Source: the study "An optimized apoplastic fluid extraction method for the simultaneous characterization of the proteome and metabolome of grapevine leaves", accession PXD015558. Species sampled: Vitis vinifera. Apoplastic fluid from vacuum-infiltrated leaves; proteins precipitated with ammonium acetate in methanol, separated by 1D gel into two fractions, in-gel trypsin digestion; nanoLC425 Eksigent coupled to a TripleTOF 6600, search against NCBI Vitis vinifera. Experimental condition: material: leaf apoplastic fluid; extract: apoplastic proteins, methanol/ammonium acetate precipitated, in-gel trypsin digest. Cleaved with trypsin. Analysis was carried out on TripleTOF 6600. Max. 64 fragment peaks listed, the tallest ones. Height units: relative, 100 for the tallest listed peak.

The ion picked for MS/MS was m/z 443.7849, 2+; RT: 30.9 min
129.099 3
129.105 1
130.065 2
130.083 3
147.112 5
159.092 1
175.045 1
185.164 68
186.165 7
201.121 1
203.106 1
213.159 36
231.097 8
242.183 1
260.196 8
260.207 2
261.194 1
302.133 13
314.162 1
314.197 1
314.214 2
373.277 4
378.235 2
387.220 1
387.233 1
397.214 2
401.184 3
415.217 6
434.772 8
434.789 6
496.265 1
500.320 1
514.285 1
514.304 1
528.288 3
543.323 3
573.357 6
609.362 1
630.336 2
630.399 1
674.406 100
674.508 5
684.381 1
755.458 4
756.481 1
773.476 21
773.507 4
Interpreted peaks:
- 147.112: y1 +K
- 260.196: y2 +L
- 373.277: y3 +I
- 573.357: y5 +EA
- 674.406: y6 +T
- 773.476: y7 +V
- 387.233: y7²⁺
- 213.159: b2 +IV
- 514.285: b5 +TEA
- 129.099: y1-H2O
- 130.083: y1-NH3
- 242.183: y2-H2O
- 755.458: y7-H2O
- 378.235: y7-H2O²⁺
- 609.362: b6-H2O
- 185.164: a2
- 434.772: p-H2O²⁺
- 201.121: int(VT)
- 231.097: int(TE)
- 302.133: int(TEA)
- 415.217: int(TEAI)
- 186.165: a2 isotope
- 261.194: y2 isotope
Possible peptides: {"IVTEAILK": "99%"}
PTMs: none
Molecular formula: C41H75N9O12
Monoisotopic mass: 885.5535 Da
Explained intensity: 86%
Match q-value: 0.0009
Observed mass: 885.555 Da
Stretches of unproven order: E4-A5